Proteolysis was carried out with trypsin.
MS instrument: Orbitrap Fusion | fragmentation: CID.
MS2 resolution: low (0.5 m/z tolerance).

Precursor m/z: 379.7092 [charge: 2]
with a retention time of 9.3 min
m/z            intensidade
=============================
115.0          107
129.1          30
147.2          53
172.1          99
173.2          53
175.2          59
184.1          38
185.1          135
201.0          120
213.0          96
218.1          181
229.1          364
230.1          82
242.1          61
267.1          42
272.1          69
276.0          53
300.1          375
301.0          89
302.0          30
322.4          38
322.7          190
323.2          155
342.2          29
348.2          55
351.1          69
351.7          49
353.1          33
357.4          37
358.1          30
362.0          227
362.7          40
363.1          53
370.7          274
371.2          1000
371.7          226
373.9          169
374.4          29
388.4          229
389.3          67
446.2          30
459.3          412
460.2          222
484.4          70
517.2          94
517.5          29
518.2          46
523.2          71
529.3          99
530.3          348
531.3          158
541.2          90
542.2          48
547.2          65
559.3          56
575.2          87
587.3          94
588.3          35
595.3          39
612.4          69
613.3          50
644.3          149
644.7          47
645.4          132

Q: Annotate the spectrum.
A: 147.2 y1 +K; 218.1 y2 +A; 388.4 y4 +GL; 459.3 y5 +A; 530.3 y6 +A; 587.3 y7 +G; 644.3 y8 +G; 322.7 y8^2; 115.0 b2 +GG; 172.1 b3 +G; 229.1 b4 +G; 300.1 b5 +A; 541.2 b8 +AGL; 612.4 b9 +A; 129.1 y1-H2O; 353.1 b6-H2O; 523.2 b8-H2O; 272.1 a5; 201.0 a4 or y2-NH3; 370.7 prec-H2O^2; 389.3 y4 isotope; 531.3 y6 isotope; 588.3 y7 isotope

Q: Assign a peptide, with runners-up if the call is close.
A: GGGGAAGLAK
Assignment confidence: 99%

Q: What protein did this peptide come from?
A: Small EDRK-rich factor-like N-terminal domain-containing protein (AB1Y20_010621, A0AB34IRZ4), residues 26 to 35.